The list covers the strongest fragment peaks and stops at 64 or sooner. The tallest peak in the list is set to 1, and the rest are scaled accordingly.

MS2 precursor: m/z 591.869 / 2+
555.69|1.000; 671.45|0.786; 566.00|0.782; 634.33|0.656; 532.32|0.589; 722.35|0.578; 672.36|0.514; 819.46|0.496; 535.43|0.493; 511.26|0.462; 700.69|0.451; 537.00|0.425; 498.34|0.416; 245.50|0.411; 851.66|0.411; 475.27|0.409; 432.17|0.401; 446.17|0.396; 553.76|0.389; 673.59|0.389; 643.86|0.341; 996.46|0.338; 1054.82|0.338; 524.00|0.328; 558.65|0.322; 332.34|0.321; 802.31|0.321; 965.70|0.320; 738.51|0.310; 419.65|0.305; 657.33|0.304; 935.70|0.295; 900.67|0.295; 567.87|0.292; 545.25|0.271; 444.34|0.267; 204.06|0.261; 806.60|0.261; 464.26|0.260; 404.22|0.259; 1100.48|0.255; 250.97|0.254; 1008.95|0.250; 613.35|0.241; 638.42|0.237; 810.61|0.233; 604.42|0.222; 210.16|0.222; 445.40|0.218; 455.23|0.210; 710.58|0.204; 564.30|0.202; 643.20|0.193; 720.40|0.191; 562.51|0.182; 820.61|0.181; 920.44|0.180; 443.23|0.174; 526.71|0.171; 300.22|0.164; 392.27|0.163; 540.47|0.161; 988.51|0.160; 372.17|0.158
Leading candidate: IQRLNILNAK [probable]
PTMs: none
Explained intensity: 13%
Cleavages seen: 6 of 9
Protein match: Heparin cofactor 2 (SERPIND1, P05546)
Protein's organism: Homo sapiens
Observed mass: 1181.723 Da
Stretches of unproven order: Q2-L4, A9-K10
Assigned peaks: y(3) = 332.34; y(5) = 558.65; y(9)++ = 535.43; b(4) = 511.26; b(6) = 738.51; b(7) = 851.66; b(8) = 965.70; b(6)-H2O = 720.40

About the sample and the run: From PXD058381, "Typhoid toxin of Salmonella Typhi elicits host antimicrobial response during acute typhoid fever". The material is from Homo sapiens. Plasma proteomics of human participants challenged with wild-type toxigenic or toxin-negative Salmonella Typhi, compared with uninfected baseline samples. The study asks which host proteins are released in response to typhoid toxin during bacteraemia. Experimental condition: material: blood plasma, immunodepleted of 14 abundant proteins. Protease for the digest: trypsin. Acquisition details: instrument LTQ Orbitrap Elite, fragmentation CID. The fragment scans are low resolution (about ±0.5 m/z).